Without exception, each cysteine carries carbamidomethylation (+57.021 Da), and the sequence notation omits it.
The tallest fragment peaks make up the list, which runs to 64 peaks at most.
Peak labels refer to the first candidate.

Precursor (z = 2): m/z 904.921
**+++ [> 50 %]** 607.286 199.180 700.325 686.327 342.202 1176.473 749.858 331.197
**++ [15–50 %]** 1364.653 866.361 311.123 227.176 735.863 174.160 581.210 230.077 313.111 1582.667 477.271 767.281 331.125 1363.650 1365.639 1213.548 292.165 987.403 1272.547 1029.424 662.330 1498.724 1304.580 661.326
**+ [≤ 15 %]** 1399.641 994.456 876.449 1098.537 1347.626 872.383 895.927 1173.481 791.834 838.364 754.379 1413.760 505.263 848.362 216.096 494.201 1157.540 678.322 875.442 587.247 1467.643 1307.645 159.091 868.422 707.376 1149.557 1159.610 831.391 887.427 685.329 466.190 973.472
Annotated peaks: 311.123 -> y2 +YE | 848.362 -> y6 | 1176.473 -> y9 +PCA | 1304.580 -> y10 +K | 1467.643 -> y11 +Y | 1582.667 -> y12 +D | 791.834 -> y12^2 | 227.176 -> b2 +LI | 342.202 -> b3 +D | 505.263 -> b4 +Y | 1098.537 -> b9 | 1213.548 -> b10 +D | 607.286 -> b10^2 | 1399.641 -> b11 +W | 700.325 -> b11^2 | 1498.724 -> b12 +V | 749.858 -> b12^2 | 831.391 -> b13^2 +Y | 199.180 -> a2 | 477.271 -> a4 | 292.165 -> internal-YK | 466.190 -> internal-PCAH | 581.210 -> internal-PCAHD | 159.091 -> immonium W
Possible identities:
1) LIDYKPCAHDWVYE, 0.99
Share of listed intensity explained: 51%
Cleavages seen: 10 of 13
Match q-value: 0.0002
Taxon: Cricetulus griseus
Neutral mass: 1807.827 Da
Peptide ends: one end was not made by the enzyme
Residues whose order the peaks leave open: P6-A8

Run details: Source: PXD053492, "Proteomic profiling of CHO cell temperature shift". Sample organism: Cricetulus griseus. Sample details: strain: CHO-K1 (monoclonal antibody producing); material: cells; medium: SFM-II; treatment: temperature shift to 31 °C. enzyme=trypsin. Tandem mass spectra were obtained on Orbitrap Eclipse by means of HCD fragmentation.